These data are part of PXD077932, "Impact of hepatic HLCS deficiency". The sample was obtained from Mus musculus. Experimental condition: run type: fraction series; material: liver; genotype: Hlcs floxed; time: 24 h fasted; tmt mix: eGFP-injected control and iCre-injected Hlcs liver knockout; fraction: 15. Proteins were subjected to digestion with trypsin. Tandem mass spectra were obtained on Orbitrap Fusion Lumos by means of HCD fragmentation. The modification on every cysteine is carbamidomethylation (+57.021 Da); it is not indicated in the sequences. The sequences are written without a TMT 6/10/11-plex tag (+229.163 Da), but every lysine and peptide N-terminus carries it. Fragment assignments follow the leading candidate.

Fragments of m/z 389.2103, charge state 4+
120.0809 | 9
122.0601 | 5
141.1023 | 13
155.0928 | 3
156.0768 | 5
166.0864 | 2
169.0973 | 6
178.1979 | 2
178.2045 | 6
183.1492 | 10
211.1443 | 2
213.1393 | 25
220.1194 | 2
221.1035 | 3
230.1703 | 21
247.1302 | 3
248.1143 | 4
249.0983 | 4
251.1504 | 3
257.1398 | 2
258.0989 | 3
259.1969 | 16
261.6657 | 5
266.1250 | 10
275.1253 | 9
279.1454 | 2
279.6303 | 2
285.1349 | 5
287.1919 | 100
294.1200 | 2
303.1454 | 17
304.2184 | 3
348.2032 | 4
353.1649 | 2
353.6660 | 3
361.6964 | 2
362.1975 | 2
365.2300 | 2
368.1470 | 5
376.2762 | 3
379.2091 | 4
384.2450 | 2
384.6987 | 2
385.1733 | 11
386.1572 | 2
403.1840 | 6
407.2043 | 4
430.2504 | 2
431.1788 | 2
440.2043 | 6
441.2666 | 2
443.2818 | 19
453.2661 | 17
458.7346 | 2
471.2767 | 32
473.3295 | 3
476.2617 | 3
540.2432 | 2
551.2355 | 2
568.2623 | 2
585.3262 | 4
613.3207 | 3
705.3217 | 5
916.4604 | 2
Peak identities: y1 166.09; y2 303.15; y3 440.20; y4 568.26; y5 705.32; y5++ 353.16; b1 287.19; b2 384.25; b3 471.28; y2-H2O 285.13; y4-NH3 551.24; b3-H2O 453.27; a1 259.20; a3 443.28; internal PA-CO 141.10; internal PA 169.10; internal PL-CO 183.15; internal PL 211.14; internal HH-CO 247.13; internal LH 251.15; internal HQ 266.13; internal HH 275.13; internal PLH 348.20; internal LHQ 379.21; internal HQH 403.18; internal PLHQ 476.26; internal HQHH 540.24; internal PLHQH 613.32; imm. F 120.08; whole tag 230.17
Peptide call: GPSPAPLHQHHF, probability 99%
PTMs: only the fixed ones
Monoisotopic mass: 1552.8102 Da
Intensity explained: 72%
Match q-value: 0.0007
Precursor neutral mass: 1552.812 Da